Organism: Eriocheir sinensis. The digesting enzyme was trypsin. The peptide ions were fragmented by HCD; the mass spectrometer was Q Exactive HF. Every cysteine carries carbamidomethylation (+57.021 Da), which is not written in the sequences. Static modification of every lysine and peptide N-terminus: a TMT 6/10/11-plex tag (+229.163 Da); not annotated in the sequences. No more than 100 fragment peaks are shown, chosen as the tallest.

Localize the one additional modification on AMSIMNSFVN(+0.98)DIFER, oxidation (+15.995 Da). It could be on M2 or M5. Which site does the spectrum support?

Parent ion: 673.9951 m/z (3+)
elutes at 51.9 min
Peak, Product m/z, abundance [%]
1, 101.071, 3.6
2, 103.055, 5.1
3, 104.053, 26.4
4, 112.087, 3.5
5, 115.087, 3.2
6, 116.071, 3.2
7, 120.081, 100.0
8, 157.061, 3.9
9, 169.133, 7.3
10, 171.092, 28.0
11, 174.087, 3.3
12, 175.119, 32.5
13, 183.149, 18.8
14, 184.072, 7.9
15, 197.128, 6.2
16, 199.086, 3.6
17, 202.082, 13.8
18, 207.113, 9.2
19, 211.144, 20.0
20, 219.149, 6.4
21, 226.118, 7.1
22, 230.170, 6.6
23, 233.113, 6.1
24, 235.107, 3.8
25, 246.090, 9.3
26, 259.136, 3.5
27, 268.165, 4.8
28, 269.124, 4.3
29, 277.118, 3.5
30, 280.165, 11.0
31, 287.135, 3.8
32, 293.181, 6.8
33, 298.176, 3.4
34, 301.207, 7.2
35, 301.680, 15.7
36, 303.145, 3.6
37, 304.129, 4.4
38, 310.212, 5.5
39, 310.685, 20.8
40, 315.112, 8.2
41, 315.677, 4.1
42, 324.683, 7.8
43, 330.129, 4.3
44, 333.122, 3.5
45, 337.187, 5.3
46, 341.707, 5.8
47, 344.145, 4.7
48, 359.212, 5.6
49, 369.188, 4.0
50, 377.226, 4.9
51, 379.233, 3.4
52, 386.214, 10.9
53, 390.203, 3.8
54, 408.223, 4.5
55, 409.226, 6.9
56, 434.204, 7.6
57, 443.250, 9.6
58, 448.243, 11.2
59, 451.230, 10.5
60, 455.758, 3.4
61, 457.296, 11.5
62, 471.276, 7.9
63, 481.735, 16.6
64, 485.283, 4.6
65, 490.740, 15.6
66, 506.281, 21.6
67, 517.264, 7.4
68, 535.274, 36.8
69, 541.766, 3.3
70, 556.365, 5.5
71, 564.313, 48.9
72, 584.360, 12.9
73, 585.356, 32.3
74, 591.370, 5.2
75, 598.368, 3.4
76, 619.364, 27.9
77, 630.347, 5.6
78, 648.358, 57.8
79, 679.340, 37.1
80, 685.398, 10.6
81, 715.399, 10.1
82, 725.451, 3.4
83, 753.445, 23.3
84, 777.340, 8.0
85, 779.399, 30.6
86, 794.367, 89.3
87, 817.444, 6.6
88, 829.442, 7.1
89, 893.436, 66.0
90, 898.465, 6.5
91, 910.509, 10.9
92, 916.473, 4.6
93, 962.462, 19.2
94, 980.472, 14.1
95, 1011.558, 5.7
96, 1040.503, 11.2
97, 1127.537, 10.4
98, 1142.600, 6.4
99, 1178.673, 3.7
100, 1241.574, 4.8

The residue carrying it is M2: AM(+15.99)SIMNSFVN(+0.98)DIFER. The modification must be on M2, not on M5, to fit b2 at 448.243, b3 at 535.274 and b4 at 648.358.

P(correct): 99%
Fragment ions: {"175.12": "y1 +R", "451.23": "y3 +FE", "226.12": "y3++", "564.31": "y4 +I", "679.34": "y5 +D", "794.37": "y6 +N(+0.98)", "1040.50": "y8 +FV", "1241.57": "y10 +NS", "301.21": "b1 +A", "448.24": "b2 +M(+15.99)", "535.27": "b3 +S", "648.36": "b4 +I", "779.40": "b5 +M", "893.44": "b6 +N", "980.47": "b7 +S", "1127.54": "b8 +F", "287.14": "y2-NH3", "434.20": "y3-NH3", "777.34": "y6-NH3", "471.28": "b3-CH4SO", "517.26": "b3-H2O", "584.36": "b4-CH4SO", "630.35": "b4-H2O", "715.40": "b5-CH4SO", "829.44": "b6-CH4SO", "916.47": "b7-CH4SO", "962.46": "b7-H2O", "174.09": "NS-CO internal", "184.07": "NS-H2O internal", "202.08": "NS internal", "207.11": "SF-CO internal", "235.11": "SF internal", "246.09": "MN internal", "277.12": "FE internal", "315.11": "MNS-H2O internal", "330.13": "VN(+0.98)D internal", "333.12": "MNS internal", "344.15": "N(+0.98)DI internal", "390.20": "IFE internal", "104.05": "imm. M", "112.09": "imm. R-NH3", "120.08": "imm. F", "230.17": "cleaved tag"}